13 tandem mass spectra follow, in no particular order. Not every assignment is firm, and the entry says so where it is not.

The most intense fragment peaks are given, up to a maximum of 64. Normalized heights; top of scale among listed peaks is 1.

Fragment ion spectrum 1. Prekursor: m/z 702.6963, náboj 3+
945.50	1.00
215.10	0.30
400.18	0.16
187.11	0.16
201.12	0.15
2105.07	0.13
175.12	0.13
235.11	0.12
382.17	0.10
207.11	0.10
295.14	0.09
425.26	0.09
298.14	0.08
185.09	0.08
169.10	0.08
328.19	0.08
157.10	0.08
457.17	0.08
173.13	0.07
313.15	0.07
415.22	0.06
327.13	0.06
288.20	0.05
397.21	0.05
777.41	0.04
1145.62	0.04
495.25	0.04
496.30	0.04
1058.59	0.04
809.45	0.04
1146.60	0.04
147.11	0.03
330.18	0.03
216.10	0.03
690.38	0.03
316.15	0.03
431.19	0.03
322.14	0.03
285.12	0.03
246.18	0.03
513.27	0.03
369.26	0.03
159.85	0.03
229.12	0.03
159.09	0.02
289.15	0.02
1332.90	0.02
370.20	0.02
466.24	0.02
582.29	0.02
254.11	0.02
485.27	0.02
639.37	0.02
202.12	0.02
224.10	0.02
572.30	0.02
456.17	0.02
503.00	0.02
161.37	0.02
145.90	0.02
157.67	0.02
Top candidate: VDLSFSPSQSLPASH[+57.0215]AHLR, high
Peak annotations:
157.10,internal-SP-CO
169.10,internal-PA
173.13,internal-LS-CO
175.12,y_1
185.09,internal-SP
187.11,a_2
201.12,internal-LS
207.11,internal-SF-CO
215.10,b_2
216.10,internal-SQ
229.12,internal-DL
235.11,internal-SF
288.20,y_2
295.14,internal-PSQ-H2O
298.14,internal-DLS-H2O
313.15,internal-PSQ
316.15,internal-DLS
322.14,internal-SFS
328.19,b_3
397.21,b_4-H2O
400.18,internal-SPSQ
415.22,b_4
425.26,y_3
496.30,y_4
513.27,internal-PSQSL
690.38,y_5
777.41,y_6
945.50,y_8
1058.59,y_9
1145.62,y_10

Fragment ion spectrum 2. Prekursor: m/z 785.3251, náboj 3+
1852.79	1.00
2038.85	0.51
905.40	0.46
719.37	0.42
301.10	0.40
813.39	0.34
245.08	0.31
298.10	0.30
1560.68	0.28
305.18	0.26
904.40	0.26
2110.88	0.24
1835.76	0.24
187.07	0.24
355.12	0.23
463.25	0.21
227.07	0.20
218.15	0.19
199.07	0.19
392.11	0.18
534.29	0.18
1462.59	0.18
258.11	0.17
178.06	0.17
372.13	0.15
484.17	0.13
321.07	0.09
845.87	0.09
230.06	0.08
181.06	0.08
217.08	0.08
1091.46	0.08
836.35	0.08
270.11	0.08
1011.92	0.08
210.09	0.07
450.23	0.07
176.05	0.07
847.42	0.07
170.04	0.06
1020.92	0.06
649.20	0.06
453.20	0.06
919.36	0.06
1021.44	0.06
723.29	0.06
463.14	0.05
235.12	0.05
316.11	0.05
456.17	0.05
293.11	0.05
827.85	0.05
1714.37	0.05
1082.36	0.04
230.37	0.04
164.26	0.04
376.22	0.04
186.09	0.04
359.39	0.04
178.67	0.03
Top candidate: EDAGEYEC[+57.0215]H[+57.0215]ASNSQGQASASAK, low; or EDAGEYE[+57.0215]C[+57.0215]HASNSQGQASASAK, very low
Peak annotations (best match):
186.09,internal-QG
187.07,internal-DA
217.08,a_2
218.15,y_2
227.07,b_2-H2O
245.08,b_2
258.11,internal-AGE
298.10,b_3-H2O
305.18,y_3
316.11,b_3
355.12,b_4-H2O
376.22,y_4
463.25,y_5
484.17,b_5-H2O
534.29,y_6
719.37,y_8
1560.68,y_15
1835.76,y_17-NH3
1852.79,y_17
2038.85,y_19

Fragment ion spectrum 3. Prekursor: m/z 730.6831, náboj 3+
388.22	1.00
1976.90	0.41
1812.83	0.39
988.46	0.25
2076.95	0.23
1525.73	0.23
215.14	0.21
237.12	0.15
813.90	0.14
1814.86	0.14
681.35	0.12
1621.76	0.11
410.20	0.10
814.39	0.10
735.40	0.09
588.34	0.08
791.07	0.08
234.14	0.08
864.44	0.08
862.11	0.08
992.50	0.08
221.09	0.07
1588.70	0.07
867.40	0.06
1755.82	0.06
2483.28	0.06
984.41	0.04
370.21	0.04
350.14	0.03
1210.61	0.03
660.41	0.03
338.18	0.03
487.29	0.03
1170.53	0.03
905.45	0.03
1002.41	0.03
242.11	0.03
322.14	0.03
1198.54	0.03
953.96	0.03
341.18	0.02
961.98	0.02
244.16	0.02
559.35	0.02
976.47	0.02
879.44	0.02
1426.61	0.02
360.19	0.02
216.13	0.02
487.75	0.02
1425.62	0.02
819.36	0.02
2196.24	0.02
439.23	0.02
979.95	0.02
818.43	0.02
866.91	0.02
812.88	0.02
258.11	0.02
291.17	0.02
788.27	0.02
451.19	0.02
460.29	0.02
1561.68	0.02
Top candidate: unassigned

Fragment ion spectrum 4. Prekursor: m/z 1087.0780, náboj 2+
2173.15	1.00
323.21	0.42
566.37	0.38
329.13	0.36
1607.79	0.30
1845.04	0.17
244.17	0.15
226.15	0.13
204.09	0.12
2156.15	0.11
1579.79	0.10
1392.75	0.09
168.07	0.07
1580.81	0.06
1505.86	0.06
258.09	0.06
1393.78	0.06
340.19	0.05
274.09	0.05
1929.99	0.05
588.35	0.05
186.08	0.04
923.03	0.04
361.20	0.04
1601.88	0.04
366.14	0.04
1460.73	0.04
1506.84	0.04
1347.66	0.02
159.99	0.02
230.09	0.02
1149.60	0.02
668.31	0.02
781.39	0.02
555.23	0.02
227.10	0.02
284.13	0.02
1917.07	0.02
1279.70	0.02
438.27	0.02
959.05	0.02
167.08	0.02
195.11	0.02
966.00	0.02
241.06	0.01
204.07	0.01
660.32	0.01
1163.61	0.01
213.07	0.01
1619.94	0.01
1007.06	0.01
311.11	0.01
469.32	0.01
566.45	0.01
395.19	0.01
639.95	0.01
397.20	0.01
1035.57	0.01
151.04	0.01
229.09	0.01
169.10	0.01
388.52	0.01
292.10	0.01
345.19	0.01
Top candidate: no confident match

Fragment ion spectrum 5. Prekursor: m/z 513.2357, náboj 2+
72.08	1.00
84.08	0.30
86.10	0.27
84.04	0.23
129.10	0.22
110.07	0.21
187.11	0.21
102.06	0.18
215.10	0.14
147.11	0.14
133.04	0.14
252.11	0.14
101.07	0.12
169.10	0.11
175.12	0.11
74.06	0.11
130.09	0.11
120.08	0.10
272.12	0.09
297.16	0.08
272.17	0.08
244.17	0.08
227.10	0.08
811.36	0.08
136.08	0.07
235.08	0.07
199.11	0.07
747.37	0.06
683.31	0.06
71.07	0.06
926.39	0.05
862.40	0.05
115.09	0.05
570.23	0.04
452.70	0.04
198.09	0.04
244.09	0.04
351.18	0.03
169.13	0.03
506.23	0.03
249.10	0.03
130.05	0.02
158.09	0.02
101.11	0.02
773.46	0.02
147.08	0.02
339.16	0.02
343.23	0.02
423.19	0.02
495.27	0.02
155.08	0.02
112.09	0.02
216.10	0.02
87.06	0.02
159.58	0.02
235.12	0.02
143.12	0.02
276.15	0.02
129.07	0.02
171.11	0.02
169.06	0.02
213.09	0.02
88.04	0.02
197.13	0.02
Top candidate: VDMKEM[+15.9949]EK, moderate
Peak annotations:
72.08,imm(V)
84.04,imm(E-H2O)
84.08,imm(K-NH3)
88.04,imm(D)
101.11,imm(K)
102.06,imm(E)
129.10,y_1-H2O
130.09,y_1-NH3
147.11,y_1
187.11,a_2
215.10,b_2
276.15,y_2
423.19,y_3
747.37,y_6-CH4SO
811.36,y_6
862.40,y_7-CH4SO
926.39,y_7

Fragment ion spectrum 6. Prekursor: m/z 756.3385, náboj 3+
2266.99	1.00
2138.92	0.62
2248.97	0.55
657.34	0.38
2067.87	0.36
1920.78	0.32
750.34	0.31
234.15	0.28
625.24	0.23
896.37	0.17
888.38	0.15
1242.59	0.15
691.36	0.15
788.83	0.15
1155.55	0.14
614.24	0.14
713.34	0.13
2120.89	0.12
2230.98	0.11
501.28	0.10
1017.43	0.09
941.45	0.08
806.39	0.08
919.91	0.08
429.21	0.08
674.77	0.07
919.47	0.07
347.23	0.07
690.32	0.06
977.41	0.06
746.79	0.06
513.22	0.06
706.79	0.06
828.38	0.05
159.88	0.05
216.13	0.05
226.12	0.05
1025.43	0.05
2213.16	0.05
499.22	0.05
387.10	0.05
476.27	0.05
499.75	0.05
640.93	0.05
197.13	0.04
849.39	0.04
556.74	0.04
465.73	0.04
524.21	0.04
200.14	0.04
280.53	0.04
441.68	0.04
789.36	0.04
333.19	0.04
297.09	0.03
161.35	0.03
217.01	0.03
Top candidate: KANDESNEHSDVIDSQELSK with a sodium ion in place of a proton (+21.982 Da) (unlocalised), high
Peak annotations:
200.14,b_2
216.13,y_2-H2O
234.15,y_2
347.23,y_3
429.21,b_4
476.27,y_4
513.22,b_9^2
556.74,b_10^2
625.24,b_11^2
674.77,b_12^2
690.32,y_12^2
691.36,y_6
750.34,p-H2O^3
788.83,b_14^2
789.36,y_7-NH3
806.39,y_7
888.38,b_8
896.37,b_16^2
919.47,y_8
919.91,y_16^2
977.41,y_17^2
1017.43,b_18^2
1025.43,b_9
1155.55,y_10
1242.59,y_11
1920.78,b_17
2067.87,y_18
2120.89,b_19
2138.92,y_19

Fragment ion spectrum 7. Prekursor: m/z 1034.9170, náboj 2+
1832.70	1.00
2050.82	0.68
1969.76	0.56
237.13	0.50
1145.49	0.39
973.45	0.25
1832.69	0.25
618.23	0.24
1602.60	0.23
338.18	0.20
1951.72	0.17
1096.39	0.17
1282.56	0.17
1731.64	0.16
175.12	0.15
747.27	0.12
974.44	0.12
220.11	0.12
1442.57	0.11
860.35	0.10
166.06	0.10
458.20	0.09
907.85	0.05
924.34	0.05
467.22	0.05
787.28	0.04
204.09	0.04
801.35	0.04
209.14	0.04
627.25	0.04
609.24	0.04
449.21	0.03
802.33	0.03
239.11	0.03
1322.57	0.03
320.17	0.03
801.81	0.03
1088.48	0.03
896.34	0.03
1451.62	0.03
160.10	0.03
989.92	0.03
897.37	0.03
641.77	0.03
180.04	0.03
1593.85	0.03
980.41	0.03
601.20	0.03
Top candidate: VHTEC[+57.0215]C[+57.0215]HGDLLEC[+57.0215]AD[-18.0106]DR, low; or VHTEC[+57.0215]C[+57.0215]HGDLLEC[+57.0215]ADD[-18.0106]R, low
Peak annotations (best match):
175.12,y_1
209.14,a_2
237.13,b_2
239.11,internal-HT
320.17,b_3-H2O
338.18,b_3
449.21,b_4-H2O
458.20,y_4
467.22,b_4
601.20,y_5-NH3
609.24,b_5-H2O
618.23,y_5
627.25,b_5
641.77,y_11^2
747.27,y_6
787.28,b_6
801.81,y_13^2
860.35,y_7
896.34,a_7
907.85,y_15-H2O^2
924.34,b_7
973.45,y_8
1088.48,y_9
1096.39,b_9
1145.49,y_10
1282.56,y_11
1322.57,b_11
1442.57,y_12
1451.62,b_12
1602.60,y_13
1731.64,y_14
1832.70,y_15
1951.72,y_16-H2O
1969.76,y_16

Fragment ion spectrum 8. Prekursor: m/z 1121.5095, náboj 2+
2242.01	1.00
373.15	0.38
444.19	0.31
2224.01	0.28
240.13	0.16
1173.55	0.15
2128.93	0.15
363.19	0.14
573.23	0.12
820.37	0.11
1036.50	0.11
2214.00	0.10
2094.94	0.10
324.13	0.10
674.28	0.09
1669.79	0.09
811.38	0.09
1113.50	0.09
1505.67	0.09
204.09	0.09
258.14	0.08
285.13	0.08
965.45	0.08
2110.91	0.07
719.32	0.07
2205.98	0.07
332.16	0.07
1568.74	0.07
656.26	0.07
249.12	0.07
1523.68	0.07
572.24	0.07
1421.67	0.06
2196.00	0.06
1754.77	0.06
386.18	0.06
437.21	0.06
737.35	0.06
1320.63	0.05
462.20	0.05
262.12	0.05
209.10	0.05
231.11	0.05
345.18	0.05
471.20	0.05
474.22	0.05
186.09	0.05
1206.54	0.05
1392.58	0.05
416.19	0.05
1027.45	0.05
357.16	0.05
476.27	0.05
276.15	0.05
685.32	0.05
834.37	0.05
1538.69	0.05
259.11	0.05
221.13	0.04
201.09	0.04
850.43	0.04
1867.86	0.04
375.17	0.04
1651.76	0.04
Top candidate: EFNAE[-18.0106]TFTFHADIC[+57.0215]TLSEK, moderate; or EFNAET[-18.0106]FTFHADIC[+57.0215]TLSEK, very low
Peak annotations (best match):
186.09,internal-NA
209.10,internal-HA
249.12,a_2
258.14,y_2-H2O
259.11,b_2-H2O
262.12,internal-FN
276.15,y_2
285.13,internal-FH
324.13,internal-HAD
345.18,y_3-H2O
357.16,internal-IC[+57.0215]T-H2O
363.19,y_3
373.15,b_3-H2O
375.17,internal-IC[+57.0215]T
386.18,internal-TFH
437.21,internal-HADI
444.19,b_4-H2O
462.20,b_4
471.20,internal-FHAD
476.27,y_4
573.23,b_5
656.26,b_6-H2O
674.28,b_6
737.35,y_6
850.43,y_7
965.45,y_8
1036.50,y_9
1173.55,y_10
1320.63,y_11
1392.58,b_12
1421.67,y_12
1505.67,b_13
1568.74,y_13
1651.76,y_14-H2O
1669.79,y_14
2094.94,y_18-H2O
2242.01,p

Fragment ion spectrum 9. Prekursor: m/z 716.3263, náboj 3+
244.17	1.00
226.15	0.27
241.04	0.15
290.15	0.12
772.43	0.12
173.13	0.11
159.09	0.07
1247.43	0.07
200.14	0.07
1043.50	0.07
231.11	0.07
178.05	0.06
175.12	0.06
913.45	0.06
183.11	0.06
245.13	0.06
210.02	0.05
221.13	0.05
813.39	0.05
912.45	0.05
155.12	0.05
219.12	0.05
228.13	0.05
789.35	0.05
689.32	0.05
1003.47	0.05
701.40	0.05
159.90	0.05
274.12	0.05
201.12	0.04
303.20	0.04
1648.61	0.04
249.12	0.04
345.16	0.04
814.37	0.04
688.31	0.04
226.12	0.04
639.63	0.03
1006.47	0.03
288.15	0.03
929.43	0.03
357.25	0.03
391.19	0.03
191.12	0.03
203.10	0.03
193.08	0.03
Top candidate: AAFTEC[+57.0215]C[+57.0215]QAADKAAC[+57.0215]LLPK plus a sodium ion in place of a proton (+21.982 Da), site not determined, low
Peak annotations:
200.14,internal-KA
221.13,internal-FT-CO
226.15,y_2-H2O
231.11,internal-FT-H2O
244.17,y_2
249.12,internal-FT
274.12,internal-C[+57.0215]L
290.15,b_3
345.16,internal-AC[+57.0215]L
357.25,y_3
391.19,b_4
701.40,y_6
772.43,y_7
814.37,y_14^2
929.43,y_16^2
1247.43,b_11

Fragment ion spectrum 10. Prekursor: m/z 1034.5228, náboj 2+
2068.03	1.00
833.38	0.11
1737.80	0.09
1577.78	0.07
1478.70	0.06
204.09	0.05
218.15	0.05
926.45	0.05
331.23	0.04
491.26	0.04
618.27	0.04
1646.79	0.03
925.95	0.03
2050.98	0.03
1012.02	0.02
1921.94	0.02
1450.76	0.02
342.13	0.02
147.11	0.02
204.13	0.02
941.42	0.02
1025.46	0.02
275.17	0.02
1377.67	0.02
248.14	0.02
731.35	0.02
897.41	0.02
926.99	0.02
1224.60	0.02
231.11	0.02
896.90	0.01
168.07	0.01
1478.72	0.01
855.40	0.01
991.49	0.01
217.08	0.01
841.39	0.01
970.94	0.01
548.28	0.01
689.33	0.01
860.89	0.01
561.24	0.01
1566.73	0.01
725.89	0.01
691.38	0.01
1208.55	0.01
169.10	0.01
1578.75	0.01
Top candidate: SETK[+57.0215]DLLFRDDTVC[+57.0215]LAK, low; or SETKD[+57.0215]LLFRDDTVC[+57.0215]LAK, very low; or [+57.0215]-SETKDLLFRDDTVC[+57.0215]LAK, very low
Peak annotations (best match):
147.11,y_1
217.08,b_2
218.15,y_2
331.23,y_3
491.26,y_4
618.27,b_5
689.33,b_11^2
691.38,y_6
725.89,y_12^2
731.35,b_6
860.89,b_14-NH3^2
925.95,b_15^2
926.45,b_15^2 isotope
1224.60,y_10
1377.67,b_11
1450.76,y_12
1478.70,b_12
1577.78,b_13
1737.80,b_14
1921.94,b_16
2068.03,p

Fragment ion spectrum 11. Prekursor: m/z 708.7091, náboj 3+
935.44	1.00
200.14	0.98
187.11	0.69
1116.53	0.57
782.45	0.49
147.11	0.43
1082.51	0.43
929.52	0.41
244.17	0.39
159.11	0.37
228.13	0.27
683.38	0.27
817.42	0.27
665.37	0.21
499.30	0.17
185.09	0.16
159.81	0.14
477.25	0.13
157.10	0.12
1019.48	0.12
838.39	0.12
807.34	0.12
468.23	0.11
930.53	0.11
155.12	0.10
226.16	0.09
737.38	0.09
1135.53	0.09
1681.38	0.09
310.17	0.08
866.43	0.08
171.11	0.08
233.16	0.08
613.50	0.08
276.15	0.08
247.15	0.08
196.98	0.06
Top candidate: RTVAAPSVFIFPPSDEQLK with a sodium ion in place of a proton (+21.982 Da) (unlocalised), low
Peak annotations:
147.11,y_1
468.23,y_8^2
499.30,b_5
665.37,b_7-H2O
683.38,b_7
782.45,b_8
838.39,y_7
929.52,b_9
935.44,y_8
1082.51,y_9

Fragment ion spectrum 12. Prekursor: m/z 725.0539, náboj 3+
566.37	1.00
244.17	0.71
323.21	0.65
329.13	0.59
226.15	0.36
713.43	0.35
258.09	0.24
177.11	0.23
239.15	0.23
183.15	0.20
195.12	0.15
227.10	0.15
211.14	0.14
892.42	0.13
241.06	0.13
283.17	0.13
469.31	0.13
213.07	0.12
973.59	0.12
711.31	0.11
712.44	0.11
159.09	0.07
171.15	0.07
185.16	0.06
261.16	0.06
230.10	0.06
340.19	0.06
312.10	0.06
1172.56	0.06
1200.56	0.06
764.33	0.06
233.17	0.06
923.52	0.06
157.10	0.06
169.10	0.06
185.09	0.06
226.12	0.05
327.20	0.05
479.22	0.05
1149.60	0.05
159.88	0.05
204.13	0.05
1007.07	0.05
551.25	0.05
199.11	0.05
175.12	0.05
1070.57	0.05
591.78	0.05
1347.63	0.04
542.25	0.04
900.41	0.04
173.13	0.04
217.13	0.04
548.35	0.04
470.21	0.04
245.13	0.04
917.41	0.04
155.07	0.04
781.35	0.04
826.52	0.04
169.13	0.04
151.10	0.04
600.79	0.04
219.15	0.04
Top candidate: C[+57.0215]PAPELLGGPSVFLFPPKPK + a sodium ion in place of a proton (+21.982 Da) (site open), high
Peak annotations:
157.10,internal-PS-CO
169.10,internal-PA
185.09,internal-PS
217.13,internal-FP-CO
226.15,y_2-H2O
230.10,a_2
233.17,internal-FL-CO
244.17,y_2
245.13,internal-FP
258.09,b_2
261.16,internal-FL
323.21,internal-PPK
329.13,b_3
469.31,y_4
566.37,y_5
713.43,y_6
826.52,y_7
917.41,b_9
973.59,y_8
1200.56,b_12
1347.63,b_13

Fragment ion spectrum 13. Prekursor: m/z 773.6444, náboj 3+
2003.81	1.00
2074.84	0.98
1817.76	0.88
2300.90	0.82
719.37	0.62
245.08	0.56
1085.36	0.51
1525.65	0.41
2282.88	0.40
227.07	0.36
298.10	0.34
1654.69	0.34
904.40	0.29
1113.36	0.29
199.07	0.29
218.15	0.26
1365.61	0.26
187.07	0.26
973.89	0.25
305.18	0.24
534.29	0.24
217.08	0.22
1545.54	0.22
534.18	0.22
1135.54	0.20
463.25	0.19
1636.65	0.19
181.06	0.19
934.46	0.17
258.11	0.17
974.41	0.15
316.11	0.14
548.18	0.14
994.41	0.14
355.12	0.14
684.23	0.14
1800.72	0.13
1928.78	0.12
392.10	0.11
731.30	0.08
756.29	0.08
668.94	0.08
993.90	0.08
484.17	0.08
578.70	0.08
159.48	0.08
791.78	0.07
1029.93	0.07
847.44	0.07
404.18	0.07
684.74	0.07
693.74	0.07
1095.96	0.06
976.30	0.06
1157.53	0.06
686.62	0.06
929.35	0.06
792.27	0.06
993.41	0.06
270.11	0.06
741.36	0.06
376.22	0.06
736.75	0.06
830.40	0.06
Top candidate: EDAGEYEC[+57.0215]HASNSQGQASASAK + a sodium ion in place of a proton (+21.982 Da) (site open), high
Peak annotations:
187.07,internal-DA
217.08,a_2
218.15,y_2
227.07,b_2-H2O
245.08,b_2
258.11,internal-AGE
298.10,b_3-H2O
305.18,y_3
316.11,b_3
355.12,b_4-H2O
376.22,y_4
463.25,y_5
484.17,b_5-H2O
534.29,y_6
548.18,b_9-H2O^2
684.23,b_12-H2O^2
719.37,y_8
736.75,b_13^2
791.78,b_14-H2O^2
792.27,b_14-NH3^2
830.40,y_9-NH3
847.44,y_9
934.46,y_10
973.89,y_18^2
976.30,b_8
993.41,y_19-H2O^2
993.90,y_19-NH3^2
1085.36,a_9
1113.36,b_9
1135.54,y_12
1654.69,y_16
1800.72,y_17-NH3
1817.76,y_17
1928.78,y_18-H2O
2003.81,y_19
2074.84,y_20

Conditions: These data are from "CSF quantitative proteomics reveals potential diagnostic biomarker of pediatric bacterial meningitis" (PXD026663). Organism(s): Homo sapiens. The protease used was trypsin. For these measurements the instrument was Q Exactive. Multiply charged fragments may be listed at their singly charged m/z, since the data were charge-deconvoluted.